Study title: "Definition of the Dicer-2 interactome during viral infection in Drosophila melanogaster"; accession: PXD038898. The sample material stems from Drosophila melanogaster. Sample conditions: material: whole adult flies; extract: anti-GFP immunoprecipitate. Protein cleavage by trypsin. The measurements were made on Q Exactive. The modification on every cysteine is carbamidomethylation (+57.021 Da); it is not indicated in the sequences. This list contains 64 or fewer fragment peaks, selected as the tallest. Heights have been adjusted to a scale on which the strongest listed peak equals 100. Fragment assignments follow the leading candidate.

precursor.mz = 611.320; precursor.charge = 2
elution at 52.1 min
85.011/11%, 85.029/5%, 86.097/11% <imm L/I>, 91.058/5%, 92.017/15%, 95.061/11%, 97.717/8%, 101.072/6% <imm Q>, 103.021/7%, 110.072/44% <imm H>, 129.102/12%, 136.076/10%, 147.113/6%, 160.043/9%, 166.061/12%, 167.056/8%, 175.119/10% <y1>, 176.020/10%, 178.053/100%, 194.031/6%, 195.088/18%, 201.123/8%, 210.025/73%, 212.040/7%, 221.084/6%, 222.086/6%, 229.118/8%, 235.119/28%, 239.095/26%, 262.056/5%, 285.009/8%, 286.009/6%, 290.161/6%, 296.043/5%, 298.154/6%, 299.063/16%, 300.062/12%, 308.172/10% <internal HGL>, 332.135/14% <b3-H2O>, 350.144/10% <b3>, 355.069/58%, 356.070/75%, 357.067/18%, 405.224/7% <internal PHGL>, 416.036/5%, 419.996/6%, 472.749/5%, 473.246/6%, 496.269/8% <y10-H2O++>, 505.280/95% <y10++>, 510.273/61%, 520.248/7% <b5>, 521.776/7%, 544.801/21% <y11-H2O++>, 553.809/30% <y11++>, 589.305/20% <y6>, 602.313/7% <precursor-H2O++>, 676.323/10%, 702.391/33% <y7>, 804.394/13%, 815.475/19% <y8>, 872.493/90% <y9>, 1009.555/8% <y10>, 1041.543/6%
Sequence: DPHGLLSGQAAR
Match confidence: 99%
Alternatives: none
Mods: none
Formula: C51H84N18O17
Bonds covered: 7 of 11
Organism: Drosophila melanogaster